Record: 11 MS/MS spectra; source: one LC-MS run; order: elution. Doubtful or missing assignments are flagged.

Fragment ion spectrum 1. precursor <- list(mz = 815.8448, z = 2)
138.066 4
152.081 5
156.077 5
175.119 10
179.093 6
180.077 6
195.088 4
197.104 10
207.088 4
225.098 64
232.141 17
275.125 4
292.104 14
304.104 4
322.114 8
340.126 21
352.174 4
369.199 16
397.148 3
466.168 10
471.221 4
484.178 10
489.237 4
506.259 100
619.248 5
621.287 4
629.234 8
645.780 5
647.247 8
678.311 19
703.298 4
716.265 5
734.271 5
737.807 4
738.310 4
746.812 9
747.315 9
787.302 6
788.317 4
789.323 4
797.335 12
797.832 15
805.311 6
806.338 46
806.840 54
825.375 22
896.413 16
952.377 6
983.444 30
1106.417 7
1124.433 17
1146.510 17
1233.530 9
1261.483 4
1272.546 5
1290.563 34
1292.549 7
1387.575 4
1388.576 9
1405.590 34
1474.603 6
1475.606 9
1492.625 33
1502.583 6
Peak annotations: 175.12 is y1, 232.14 is y2, 369.20 is y3, 506.26 is y4, 621.29 is y5, 678.31 is y6, 825.38 is y7, 896.41 is y8, 983.44 is y9, 1146.51 is y10, 1233.53 is y11, 1290.56 is y12, 645.78 is y12++, 1405.59 is y13, 703.30 is y13++, 1492.63 is y14, 746.81 is y14++, 225.10 is b2, 340.13 is b3, 397.15 is b4, 484.18 is b5, 647.25 is b6, 734.27 is b7, 805.31 is b8, 952.38 is b9, 1124.43 is b11, 1261.48 is b12, 352.17 is y3-NH3, 489.24 is y4-NH3, 1272.55 is y12-H2O, 1387.58 is y13-H2O, 1388.58 is y13-NH3, 1474.60 is y14-H2O, 1475.61 is y14-NH3, 737.81 is y14-H2O++, 207.09 is b2-H2O, 322.11 is b3-H2O, 466.17 is b5-H2O, 629.23 is b6-H2O, 716.27 is b7-H2O, 787.30 is b8-H2O, 1106.42 is b11-H2O, 197.10 is a2, 619.25 is a6, 806.34 is p-H2O++, 806.84 is p-NH3++, 195.09 is int HG, 275.13 is int HH, 738.31 is y14-H2O++ isotope, 747.32 is y14++ isotope
Matches: {"HSDGSYSAFGDHHGR with an M+1 precursor": 0.99}
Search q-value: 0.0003 | Observed mass: 1629.675 Da (M+1 peak)

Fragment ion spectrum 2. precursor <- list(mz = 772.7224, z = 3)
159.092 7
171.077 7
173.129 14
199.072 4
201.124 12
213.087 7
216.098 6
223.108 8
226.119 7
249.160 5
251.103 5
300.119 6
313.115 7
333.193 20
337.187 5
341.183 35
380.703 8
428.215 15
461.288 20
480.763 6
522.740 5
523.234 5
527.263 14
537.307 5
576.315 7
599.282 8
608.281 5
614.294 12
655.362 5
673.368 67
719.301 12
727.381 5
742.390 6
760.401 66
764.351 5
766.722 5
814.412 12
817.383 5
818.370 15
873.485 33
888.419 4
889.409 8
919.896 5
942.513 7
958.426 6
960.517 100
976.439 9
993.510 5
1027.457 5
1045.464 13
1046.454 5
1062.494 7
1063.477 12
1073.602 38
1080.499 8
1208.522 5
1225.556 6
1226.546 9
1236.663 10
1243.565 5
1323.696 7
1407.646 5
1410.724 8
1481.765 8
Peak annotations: 333.19 is y2, 461.29 is y3, 576.32 is y4, 673.37 is y5, 337.19 is y5++, 760.40 is y6, 380.70 is y6++, 873.49 is y7, 960.52 is y8, 480.76 is y8++, 1073.60 is y9, 537.31 is y9++, 1236.66 is y10, 1323.70 is y11, 1410.72 is y12, 1481.77 is y13, 216.10 is b2, 1080.50 is b10, 1243.57 is b11, 655.36 is y5-H2O, 742.39 is y6-H2O, 942.51 is y8-H2O, 199.07 is b2-NH3, 313.12 is b3-H2O, 719.30 is b6-NH3, 817.38 is b7-H2O, 818.37 is b7-NH3, 888.42 is b8-H2O, 889.41 is b8-NH3, 976.44 is b9-NH3, 1062.49 is b10-H2O, 1063.48 is b10-NH3, 1225.56 is b11-H2O, 1226.55 is b11-NH3, 766.72 is p-H2O+++, 173.13 is int LS-CO, 201.12 is int LS, 213.09 is int PD, 223.11 is int SY-CO, 251.10 is int SY, 300.12 is int SPD, 341.18 is int PDK, 428.22 is int SPDK, 527.26 is int PDKW, 159.09 is imm W
Matches: {"QSN(deam)NKYVASSYLSLSPDKWK": 0.55, "QSNN(deam)KYVASSYLSLSPDKWK": 0.40}
From protein: Ig-like domain-containing protein (A0A452R4U8) | Observed mass: 2315.145 Da

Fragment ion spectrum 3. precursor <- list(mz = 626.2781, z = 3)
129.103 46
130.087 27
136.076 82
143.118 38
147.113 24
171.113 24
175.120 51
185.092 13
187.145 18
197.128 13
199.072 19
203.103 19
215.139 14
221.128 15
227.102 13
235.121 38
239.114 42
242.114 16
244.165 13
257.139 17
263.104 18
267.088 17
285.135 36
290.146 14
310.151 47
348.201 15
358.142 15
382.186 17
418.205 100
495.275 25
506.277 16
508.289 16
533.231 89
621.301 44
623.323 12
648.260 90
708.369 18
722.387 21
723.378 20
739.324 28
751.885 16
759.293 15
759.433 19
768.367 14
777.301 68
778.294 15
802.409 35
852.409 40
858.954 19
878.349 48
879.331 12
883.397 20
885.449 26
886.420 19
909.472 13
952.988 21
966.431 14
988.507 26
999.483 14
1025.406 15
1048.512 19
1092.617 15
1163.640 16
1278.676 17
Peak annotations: 175.12 is y1, 290.15 is y2, 418.21 is y3, 533.23 is y4, 648.26 is y5, 777.30 is y6, 878.35 is y7, 1025.41 is y8, 348.20 is b3, 495.28 is b4, 723.38 is b6, 852.41 is b7, 999.48 is b8, 759.29 is y6-H2O, 358.14 is int PME, 382.19 is int PHF, 739.32 is int PHFPME
Matches: {"LPHFPMEFTEDN(deam)QDR": 0.98}
Mass error: +1.4 ppm | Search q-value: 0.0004 | From protein: Clusterin (CLU, A0A8M1FGB0) | Observed mass: 1875.812 Da

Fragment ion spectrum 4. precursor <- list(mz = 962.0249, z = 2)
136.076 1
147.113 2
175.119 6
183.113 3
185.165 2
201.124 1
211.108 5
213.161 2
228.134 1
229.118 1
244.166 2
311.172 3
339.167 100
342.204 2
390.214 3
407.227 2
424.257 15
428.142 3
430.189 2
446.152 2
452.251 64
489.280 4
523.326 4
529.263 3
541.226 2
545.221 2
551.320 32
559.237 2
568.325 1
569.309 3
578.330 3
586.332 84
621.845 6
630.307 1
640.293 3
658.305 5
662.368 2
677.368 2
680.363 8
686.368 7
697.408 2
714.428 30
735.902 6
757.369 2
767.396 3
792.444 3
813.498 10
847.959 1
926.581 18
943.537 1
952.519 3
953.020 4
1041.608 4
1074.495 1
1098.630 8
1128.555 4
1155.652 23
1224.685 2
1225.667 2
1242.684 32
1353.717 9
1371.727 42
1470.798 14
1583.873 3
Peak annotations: nothing assigned
Matches: not identified
Observed mass: 1922.035 Da

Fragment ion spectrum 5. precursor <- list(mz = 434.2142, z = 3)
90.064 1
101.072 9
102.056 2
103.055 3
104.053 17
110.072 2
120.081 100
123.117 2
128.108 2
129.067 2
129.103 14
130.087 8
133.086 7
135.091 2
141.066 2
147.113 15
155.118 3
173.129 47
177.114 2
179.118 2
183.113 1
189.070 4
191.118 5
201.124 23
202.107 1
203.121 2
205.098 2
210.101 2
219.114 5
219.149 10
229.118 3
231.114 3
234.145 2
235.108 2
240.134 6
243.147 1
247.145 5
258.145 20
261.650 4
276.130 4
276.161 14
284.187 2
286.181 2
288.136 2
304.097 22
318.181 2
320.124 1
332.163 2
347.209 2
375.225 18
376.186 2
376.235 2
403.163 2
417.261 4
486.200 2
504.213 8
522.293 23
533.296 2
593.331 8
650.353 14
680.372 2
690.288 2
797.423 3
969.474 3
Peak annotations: nothing assigned
Matches: no confident match
Observed mass: 1299.621 Da

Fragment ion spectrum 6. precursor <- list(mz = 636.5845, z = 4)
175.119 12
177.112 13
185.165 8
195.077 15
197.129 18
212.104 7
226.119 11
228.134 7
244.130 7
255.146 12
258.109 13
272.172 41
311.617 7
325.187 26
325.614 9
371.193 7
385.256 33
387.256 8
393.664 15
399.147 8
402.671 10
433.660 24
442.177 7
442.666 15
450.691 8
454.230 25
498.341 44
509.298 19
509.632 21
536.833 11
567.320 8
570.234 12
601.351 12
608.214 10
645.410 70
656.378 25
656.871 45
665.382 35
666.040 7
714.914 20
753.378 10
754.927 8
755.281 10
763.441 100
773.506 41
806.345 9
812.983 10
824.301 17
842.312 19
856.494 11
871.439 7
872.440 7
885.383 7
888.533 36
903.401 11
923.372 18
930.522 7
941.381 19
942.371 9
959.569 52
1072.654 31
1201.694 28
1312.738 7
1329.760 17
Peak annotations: 175.12 is y1, 272.17 is y2, 385.26 is y3, 498.34 is y4, 645.41 is y5, 773.51 is y6, 387.26 is y6++, 888.53 is y7, 959.57 is y8, 1072.65 is y9, 536.83 is y9++, 1201.69 is y10, 601.35 is y10++, 1329.76 is y11, 665.38 is y11++, 714.91 is y12++, 763.44 is y13++, 509.30 is y13+++, 812.98 is y14++, 856.49 is y15++, 666.04 is y17+++, 212.10 is b2, 255.15 is y2-NH3, 1312.74 is y11-NH3, 656.38 is y11-H2O++, 656.87 is y11-NH3++, 754.93 is y13-NH3++, 195.08 is b2-NH3, 450.69 is b8-H2O++, 197.13 is int VP, 228.13 is int VQ, 244.13 is int DK, 258.11 is int QE, 325.19 is int PVQ, 371.19 is int QEL, 454.23 is int PVQE, 570.23 is int PN(deam)GYH, 509.63 is y13+++ isotope
Matches: {"NPN(deam)GYHFSVPVQELADKFIIPR with an M+1 precursor": 0.90}
Observed mass: 2542.309 Da (M+1 peak)

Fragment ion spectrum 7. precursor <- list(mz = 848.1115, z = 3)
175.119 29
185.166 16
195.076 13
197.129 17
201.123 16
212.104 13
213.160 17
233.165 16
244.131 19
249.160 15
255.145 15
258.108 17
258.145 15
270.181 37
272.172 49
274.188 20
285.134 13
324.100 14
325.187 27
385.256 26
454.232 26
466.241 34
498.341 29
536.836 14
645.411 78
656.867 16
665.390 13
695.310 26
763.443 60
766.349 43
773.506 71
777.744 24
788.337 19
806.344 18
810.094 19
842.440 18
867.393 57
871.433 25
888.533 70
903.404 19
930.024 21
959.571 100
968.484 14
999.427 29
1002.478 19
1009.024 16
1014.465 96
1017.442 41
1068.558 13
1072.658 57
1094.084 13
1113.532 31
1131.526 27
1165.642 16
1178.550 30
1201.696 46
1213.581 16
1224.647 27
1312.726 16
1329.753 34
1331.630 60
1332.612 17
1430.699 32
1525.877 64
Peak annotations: 175.12 is y1, 272.17 is y2, 385.26 is y3, 498.34 is y4, 645.41 is y5, 773.51 is y6, 888.53 is y7, 959.57 is y8, 1072.66 is y9, 536.84 is y9++, 1201.70 is y10, 1329.75 is y11, 1525.88 is y13, 763.44 is y13++, 930.02 is y16++, 777.74 is y20+++, 810.09 is y21+++, 212.10 is b2, 1017.44 is b9, 255.15 is y2-NH3, 1312.73 is y11-NH3, 656.87 is y11-NH3++, 195.08 is b2-NH3, 999.43 is b9-H2O, 842.44 is p-NH3+++, 197.13 is int VP, 244.13 is int DK, 258.11 is int QE, 285.13 is int HF, 325.19 is int PVQ, 454.23 is int PVQE
Matches: {"NPN(deam)GYHFSVPVQELADKFIIPR": 0.90}
Mass error: +4.3 ppm | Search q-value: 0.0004 | Observed mass: 2541.313 Da

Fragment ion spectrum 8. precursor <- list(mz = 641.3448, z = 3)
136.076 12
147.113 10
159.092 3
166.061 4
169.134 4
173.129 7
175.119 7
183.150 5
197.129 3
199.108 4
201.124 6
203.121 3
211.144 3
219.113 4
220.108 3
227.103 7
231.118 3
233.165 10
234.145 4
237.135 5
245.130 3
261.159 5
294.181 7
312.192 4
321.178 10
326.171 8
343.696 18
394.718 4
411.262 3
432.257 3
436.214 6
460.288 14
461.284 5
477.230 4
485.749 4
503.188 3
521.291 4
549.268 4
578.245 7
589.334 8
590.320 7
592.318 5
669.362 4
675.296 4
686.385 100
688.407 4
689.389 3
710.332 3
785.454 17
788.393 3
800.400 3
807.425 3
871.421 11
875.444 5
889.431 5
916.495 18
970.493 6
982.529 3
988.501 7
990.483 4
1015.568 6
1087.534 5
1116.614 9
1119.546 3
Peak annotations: 147.11 is y1, 477.23 is y5, 590.32 is y6, 689.39 is y7, 875.44 is y9, 990.48 is y10, 245.13 is b2, 592.32 is b5, 201.12 is y2-NH3, 800.40 is y8-H2O, 136.08 is imm Y
Matches: {"MLIYAILP(ox)DGEVIGDSAK with an M+1 precursor": 0.50, "M(ox)LIYAILPDGEVIGDSAK with an M+1 precursor": 0.05}
Observed mass: 1921.013 Da (M+1 peak)

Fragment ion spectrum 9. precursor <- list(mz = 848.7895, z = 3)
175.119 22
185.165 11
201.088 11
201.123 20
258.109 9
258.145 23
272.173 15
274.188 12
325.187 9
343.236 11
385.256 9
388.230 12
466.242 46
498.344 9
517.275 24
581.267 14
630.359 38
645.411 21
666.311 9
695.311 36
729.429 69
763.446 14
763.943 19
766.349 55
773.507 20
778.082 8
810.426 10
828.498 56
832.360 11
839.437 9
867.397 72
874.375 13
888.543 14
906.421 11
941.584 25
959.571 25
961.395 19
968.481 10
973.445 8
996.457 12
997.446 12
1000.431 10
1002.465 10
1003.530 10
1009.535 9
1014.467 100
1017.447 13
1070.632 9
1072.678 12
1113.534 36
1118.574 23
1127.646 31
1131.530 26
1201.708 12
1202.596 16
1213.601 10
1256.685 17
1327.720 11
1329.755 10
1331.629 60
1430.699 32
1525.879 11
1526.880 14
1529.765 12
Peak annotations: 175.12 is y1, 272.17 is y2, 385.26 is y3, 498.34 is y4, 645.41 is y5, 773.51 is y6, 888.54 is y7, 959.57 is y8, 1201.71 is y10, 1329.76 is y11, 1525.88 is y13, 763.45 is y13++, 1017.45 is b9, 1000.43 is b9-NH3, 1014.47 is b18-NH3++, 325.19 is int PVQ, 763.94 is y13++ isotope, 1526.88 is y13 isotope
Matches: {"NPN(deam)GYHFSVPVQELADKFIIPR with an M+2 precursor": 0.75, "N(deam)PNGYHFSVPVQELADKFIIPR with an M+2 precursor": 0.10, "NPNGYHFSVPVQELADKFIIPR with an M+3 precursor": 0.05}
Observed mass: 2543.347 Da (M+2 peak)

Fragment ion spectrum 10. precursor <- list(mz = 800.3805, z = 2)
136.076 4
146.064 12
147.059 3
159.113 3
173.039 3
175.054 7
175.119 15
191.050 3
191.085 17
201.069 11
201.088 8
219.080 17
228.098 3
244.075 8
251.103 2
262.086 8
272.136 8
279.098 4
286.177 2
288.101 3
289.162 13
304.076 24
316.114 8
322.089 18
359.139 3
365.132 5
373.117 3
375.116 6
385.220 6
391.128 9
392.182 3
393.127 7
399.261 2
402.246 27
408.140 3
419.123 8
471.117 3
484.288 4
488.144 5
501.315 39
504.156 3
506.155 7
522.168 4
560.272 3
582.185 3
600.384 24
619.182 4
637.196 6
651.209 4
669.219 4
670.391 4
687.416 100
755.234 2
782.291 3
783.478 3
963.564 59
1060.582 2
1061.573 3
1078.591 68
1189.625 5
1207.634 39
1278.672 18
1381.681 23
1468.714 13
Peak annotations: 175.12 is y1, 289.16 is y2, 402.25 is y3, 501.32 is y4, 600.38 is y5, 687.42 is y6, 963.56 is y8, 1078.59 is y9, 1207.63 is y10, 1278.67 is y11, 1381.68 is y12, 1468.71 is y13, 219.08 is b2, 322.09 is b3, 393.13 is b4, 522.17 is b5, 637.20 is b6, 272.14 is y2-NH3, 385.22 is y3-NH3, 484.29 is y4-NH3, 670.39 is y6-NH3, 783.48 is y7-NH3, 1060.58 is y9-H2O, 1061.57 is y9-NH3, 1189.63 is y10-H2O, 201.07 is b2-H2O, 304.08 is b3-H2O, 375.12 is b4-H2O, 504.16 is b5-H2O, 619.18 is b6-H2O, 191.09 is a2, 365.13 is a4, 147.06 is int CA-CO, 173.04 is int SC-H2O, 175.05 is int CA, 191.05 is int SC, 201.09 is int AE, 244.08 is int SCA-H2O, 251.10 is int DY-CO, 262.09 is int SCA, 279.10 is int DY, 286.18 is int SVV, 316.11 is int AED, 391.13 is int SCAE, 392.18 is int DYL, 399.26 is int LSVV, 408.14 is int EDY, 419.12 is int CAED, 136.08 is imm Y
Matches: {"MSCAEDYLSVVLNR": 0.99}
Mass error: +2.0 ppm | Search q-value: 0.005 | Observed mass: 1598.746 Da

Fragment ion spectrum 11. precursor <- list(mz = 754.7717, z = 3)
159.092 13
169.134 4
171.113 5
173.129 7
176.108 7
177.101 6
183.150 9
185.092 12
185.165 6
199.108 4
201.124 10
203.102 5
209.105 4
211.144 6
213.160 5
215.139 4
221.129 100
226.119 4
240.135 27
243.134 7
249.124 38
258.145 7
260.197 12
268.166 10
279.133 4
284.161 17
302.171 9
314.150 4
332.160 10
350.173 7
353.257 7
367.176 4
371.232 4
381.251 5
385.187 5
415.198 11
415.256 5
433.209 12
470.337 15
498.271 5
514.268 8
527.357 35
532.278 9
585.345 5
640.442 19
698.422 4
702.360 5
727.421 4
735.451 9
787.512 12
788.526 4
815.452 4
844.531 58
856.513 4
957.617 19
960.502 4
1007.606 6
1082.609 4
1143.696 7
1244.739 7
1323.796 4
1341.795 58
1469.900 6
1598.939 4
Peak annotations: 260.20 is y2, 470.34 is y4, 527.36 is y5, 640.44 is y6, 787.51 is y7, 844.53 is y8, 957.62 is y9, 1143.70 is y10, 1244.74 is y11, 1341.80 is y12, 1469.90 is y13, 735.45 is y13++, 1598.94 is y14, 856.51 is y15++, 249.12 is b2, 350.17 is b3, 1323.80 is y12-H2O, 332.16 is b3-H2O, 433.21 is b4-H2O, 532.28 is b5-H2O, 221.13 is a2, 171.11 is int LG, 173.13 is int TV-CO, 183.15 is int PI-CO, 185.09 is int TT-H2O, 185.17 is int VI-CO, 199.11 is int PT, 201.12 is int TV, 203.10 is int TT, 211.14 is int PI, 213.16 is int VI, 215.14 is int IE-CO, 240.14 is int EK-H2O, 243.13 is int IE, 258.15 is int EK, 268.17 is int LGP, 284.16 is int TTV-H2O, 302.17 is int TTV, 367.18 is int PTW-H2O, 371.23 is int IEK, 381.25 is int LGPI, 385.19 is int PTW, 415.26 is int TTVI, 498.27 is int PTWL, 702.36 is int PTWLGF, 159.09 is imm W
Matches: {"TFTTVIEKPTWLGFLGPIIK with an M+1 precursor": 0.99}
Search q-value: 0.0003 | Observed mass: 2261.293 Da (M+1 peak)

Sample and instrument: The sample under study is from Ursus arctos arctos. EDTA plasma denatured with deoxycholate, reduced, alkylated, 50K MWCO filtration, permeate trypsin digested, StageTip desalted; nanoLC (C18, 60 min gradient) Q Exactive HF, data-dependent top-20 HCD, positive mode. Sample conditions: material: blood plasma (EDTA); extract: 50K MWCO filter permeate. The peptides come from proteins digested with trypsin. Setup: Q Exactive HF, HCD.